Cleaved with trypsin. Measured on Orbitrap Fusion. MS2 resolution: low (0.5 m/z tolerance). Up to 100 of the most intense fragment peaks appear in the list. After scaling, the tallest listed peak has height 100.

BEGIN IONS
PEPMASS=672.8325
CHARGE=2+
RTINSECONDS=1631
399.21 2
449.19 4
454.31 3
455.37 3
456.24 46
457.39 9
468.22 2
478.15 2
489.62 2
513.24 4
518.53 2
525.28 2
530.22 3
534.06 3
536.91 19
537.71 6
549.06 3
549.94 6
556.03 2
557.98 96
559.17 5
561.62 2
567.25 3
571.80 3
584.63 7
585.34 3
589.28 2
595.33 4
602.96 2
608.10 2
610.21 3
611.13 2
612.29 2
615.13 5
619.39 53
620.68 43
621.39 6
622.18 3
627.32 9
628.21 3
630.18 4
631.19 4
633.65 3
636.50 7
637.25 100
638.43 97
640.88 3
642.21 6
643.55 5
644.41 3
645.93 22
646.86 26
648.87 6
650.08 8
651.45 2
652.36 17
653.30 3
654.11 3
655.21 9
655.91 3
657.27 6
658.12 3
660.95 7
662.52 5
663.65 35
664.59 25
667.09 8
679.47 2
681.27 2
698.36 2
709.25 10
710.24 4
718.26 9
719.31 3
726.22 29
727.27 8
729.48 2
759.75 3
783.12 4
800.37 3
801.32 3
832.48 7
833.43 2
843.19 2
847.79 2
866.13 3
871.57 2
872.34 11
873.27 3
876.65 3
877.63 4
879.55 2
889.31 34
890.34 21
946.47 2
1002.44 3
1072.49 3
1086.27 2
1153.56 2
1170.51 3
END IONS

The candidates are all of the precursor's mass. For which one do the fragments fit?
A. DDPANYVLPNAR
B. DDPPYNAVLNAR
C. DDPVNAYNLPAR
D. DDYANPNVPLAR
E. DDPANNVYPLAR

Answer E: DDPANNVYPLAR. Series b and y, matched ions: 8 for A, 5 for B, 7 for C, 5 for D and 13 for E.

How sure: very strong, 99%
Matched peaks: [(456.24, "y4+"), (619.39, "y5+"), (718.26, "y6+"), (832.48, "y7+"), (946.47, "y8+"), (557.98, "y10++"), (399.21, "b4+"), (513.24, "b5+"), (627.32, "b6+"), (726.22, "b7+"), (889.31, "b8+"), (1170.51, "b11+"), (610.21, "b6-NH3+"), (709.25, "b7-NH3+"), (872.34, "b8-NH3+"), (1153.56, "b11-NH3+"), (663.65, "p-H2O++"), (457.39, "y4+ iso1"), (628.21, "b6+ iso1"), (710.24, "b7-NH3+ iso1"), (719.31, "y6+ iso1"), (727.27, "b7+ iso1"), (833.43, "y7+ iso1"), (873.27, "b8-NH3+ iso1"), (890.34, "b8+ iso1")]